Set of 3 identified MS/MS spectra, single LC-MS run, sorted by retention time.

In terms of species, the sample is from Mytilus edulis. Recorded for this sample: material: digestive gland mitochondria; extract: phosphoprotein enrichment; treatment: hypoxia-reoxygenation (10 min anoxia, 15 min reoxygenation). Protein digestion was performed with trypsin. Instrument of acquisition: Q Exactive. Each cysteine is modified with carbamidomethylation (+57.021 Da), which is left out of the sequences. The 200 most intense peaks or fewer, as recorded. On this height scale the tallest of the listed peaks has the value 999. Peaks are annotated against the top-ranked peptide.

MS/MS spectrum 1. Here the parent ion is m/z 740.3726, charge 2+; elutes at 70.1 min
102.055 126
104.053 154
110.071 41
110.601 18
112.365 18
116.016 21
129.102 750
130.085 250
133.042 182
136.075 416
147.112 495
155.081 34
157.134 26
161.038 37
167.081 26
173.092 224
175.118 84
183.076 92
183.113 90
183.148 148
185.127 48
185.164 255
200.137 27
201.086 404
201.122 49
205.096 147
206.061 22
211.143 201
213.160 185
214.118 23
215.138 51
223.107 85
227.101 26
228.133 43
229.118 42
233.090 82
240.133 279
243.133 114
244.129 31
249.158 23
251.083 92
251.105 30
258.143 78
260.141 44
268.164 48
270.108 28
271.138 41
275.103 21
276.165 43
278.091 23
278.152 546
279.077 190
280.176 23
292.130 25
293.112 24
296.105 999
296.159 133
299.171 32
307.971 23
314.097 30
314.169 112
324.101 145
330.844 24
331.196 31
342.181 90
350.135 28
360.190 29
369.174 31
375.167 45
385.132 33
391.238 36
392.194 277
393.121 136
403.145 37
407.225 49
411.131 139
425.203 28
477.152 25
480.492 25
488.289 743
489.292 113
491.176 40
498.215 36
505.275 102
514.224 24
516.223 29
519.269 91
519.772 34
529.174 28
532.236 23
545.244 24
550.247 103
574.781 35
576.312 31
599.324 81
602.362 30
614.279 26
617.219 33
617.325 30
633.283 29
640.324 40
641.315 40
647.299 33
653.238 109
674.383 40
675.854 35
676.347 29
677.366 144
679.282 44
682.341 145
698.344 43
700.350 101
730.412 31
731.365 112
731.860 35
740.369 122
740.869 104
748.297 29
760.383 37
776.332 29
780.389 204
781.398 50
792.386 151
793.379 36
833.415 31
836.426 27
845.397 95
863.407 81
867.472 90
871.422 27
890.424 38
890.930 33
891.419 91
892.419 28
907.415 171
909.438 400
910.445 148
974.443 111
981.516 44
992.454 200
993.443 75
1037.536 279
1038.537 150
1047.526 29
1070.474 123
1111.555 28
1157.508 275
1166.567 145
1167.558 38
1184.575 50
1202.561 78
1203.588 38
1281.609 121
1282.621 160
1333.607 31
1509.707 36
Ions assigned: y1+ +K (147.11), y2+ +M (278.15), y3+ +L (391.24), y4+ +P (488.29), y5+ +E (617.33), y6+ +Y (780.39), y7+ +E (909.44), y8+ +K (1037.54), y8++ (519.27), y9+ +E (1166.57), y10++ +L (640.32), y11++ +A (675.85), b2+ +EA (201.09), b3+ +L (314.17), b6+ +EKE (700.35), b7+ +Y (863.41), b8+ +E (992.45), b11+ +PLM (1333.61), y1-H2O+ (129.10), y1-NH3+ (130.09), y2-H2O+ (260.14), y5-H2O+ (599.32), y7-H2O+ (891.42), y9-H2O++ (574.78), b2-H2O+ (183.08), b3-H2O+ (296.16), b4-H2O+ (425.20), b6-H2O+ (682.34), b7-H2O+ (845.40), b8-H2O+ (974.44), b10-H2O+ (1184.58), a1+ (102.06), a2+ (173.09), precursor-H2O++ (731.37), precursor++ (740.37), int. AL-CO (157.13), int. PL-CO (183.15), int. AL (185.13), int. PL (211.14), int. LE-CO (215.14), int. EP (227.10), int. EK-H2O (240.13), int. LE (243.13), int. EK (258.14), int. EY-H2O (275.10), int. EY (293.11), int. PLM (342.18), int. EKEY (550.25), M immonium (104.05), Y immonium (136.08), y4+ 13C (489.29), y8++ 13C (519.77), precursor-H2O++ 13C (731.86), precursor++ 13C (740.87), y6+ 13C (781.40), y7-H2O+ 13C (892.42), y7+ 13C (910.45), y8+ 13C (1038.54)
Possible identities:
#1 EALEKEYEPLMK | 0.99
Formula: C66H106N14O22S
Intensity explained: 56%
Cleavages seen: 11 of 11
Protein: HSP90B (MEDL_30224, A0A8S3SEB5)
Location: 272-283
Protein's organism: Mytilus edulis

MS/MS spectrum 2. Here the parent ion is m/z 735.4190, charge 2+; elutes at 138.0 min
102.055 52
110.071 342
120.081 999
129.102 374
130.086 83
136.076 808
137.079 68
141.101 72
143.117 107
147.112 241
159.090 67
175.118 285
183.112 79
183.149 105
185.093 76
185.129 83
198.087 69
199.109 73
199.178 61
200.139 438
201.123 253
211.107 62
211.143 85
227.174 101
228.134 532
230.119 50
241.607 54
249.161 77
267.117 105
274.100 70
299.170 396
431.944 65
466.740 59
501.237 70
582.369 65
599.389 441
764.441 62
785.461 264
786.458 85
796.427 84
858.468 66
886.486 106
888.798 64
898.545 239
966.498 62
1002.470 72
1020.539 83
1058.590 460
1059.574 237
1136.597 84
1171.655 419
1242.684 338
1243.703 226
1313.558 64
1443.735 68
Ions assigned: y1+ +R (175.12), y5+ (599.39), y6+ +W (785.46), y7+ +L (898.55), y8+ +C (1058.59), y9+ +L (1171.66), y10+ +A (1242.68), b2+ +NL (228.13), b3+ +A (299.17), y5-NH3+ (582.37), b2-NH3+ (211.11), a2+ (200.14), int. LA (185.13), int. PT (199.11), int. IL-CO (199.18), int. IL (227.17), W immonium (159.09), y6+ 13C (786.46)
Possible identities:
#1 NLALCLWPTILR | 0.99
Formula: C68H112N18O16S
Intensity explained: 44%
Cleavages seen: 7 of 11

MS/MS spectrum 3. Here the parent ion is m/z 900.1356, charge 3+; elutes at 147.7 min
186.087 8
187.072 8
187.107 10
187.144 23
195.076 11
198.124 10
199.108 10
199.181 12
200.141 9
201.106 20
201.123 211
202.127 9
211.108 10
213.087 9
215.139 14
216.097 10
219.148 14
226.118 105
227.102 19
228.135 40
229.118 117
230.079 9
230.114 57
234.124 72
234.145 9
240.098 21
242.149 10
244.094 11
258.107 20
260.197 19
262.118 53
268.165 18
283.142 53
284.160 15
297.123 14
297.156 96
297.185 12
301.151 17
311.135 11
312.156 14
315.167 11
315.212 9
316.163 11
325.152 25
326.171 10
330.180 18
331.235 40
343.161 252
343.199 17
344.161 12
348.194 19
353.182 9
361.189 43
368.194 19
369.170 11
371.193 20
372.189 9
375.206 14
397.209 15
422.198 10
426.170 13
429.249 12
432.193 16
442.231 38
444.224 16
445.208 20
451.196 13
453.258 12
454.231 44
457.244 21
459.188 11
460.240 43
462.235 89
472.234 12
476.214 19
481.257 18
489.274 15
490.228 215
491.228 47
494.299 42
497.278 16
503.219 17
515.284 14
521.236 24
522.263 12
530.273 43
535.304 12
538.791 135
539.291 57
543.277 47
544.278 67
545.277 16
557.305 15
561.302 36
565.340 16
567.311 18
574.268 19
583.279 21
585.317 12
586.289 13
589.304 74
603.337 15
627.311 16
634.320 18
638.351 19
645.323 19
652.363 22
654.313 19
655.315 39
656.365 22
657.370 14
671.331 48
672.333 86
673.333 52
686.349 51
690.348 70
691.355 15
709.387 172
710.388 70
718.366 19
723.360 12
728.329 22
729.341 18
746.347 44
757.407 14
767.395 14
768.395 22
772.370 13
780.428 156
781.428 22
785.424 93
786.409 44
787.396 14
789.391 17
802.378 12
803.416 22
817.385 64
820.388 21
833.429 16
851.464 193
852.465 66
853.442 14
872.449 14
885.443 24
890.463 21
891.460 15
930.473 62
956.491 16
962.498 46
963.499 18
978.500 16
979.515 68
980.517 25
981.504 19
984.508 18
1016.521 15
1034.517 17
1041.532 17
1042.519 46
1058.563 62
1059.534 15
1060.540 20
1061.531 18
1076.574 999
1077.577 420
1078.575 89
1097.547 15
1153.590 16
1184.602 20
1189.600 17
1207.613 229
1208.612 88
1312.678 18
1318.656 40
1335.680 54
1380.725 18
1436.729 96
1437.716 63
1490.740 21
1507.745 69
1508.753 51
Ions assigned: y2+ +LK (260.20), y3+ +A (331.24), y4+ +Y (494.30), y5+ +A (565.34), y6+ +S (652.36), y7+ +G (709.39), y8+ +A (780.43), y9+ +A (851.46), y10+ +Q (979.52), y11+ +P (1076.57), y11++ (538.79), y12+ +M (1207.61), y13+ +Q (1335.68), y14+ +T (1436.73), y15+ +A (1507.75), b2+ +DL (229.12), b3+ +N (343.16), b4+ +F (490.23), b5+ +V (589.30), b6+ +T (690.35), b8+ +IS (890.46), y10-NH3+ (962.50), y10-H2O++ (481.26), y11-H2O+ (1058.56), y11-NH3+ (1059.53), y11-NH3++ (530.27), y12-H2O+ (1189.60), y13-NH3+ (1318.66), y15-NH3+ (1490.74), b2-H2O+ (211.11), b3-H2O+ (325.15), b6-H2O+ (672.33), b7-H2O+ (785.42), b7-NH3+ (786.41), b8-H2O+ (872.45), b10-H2O+ (1060.54), a2+ (201.12), a3+ (315.17), a4+ (462.24), a5+ (561.30), int. TI-CO (187.14), int. PQ-CO (198.12), int. LN-CO (200.14), int. TI (215.14), int. AGS (216.10), int. PQ (226.12), int. LN (228.14), int. TQ (230.11), int. NF-CO (234.12), int. NF (262.12), int. ATQ-H2O (283.14), int. PQA (297.16), int. ATQ (301.15), int. FVT-H2O (330.18), int. FVT (348.19), int. NFV (361.19), int. PQAA (368.19), int. ATQM (432.19), a2+ 13C (202.13), b4+ 13C (491.23), y11++ 13C (539.29), b6-H2O+ 13C (673.33), b6+ 13C (691.36), y7+ 13C (710.39), y8+ 13C (781.43), y9+ 13C (852.47), b8+ 13C (891.46), y10-NH3+ 13C (963.50), y10+ 13C (980.52), y11+ 13C (1077.58), y11+ 13C2 (1078.58), y12+ 13C (1208.61), y15+ 13C (1508.75)
Possible identities:
#1 DLNFVTISSTLATQMPQAAGSAYALK | 0.90
Formula: C119H192N30O39S
Intensity explained: 73%
Cleavages seen: 20 of 25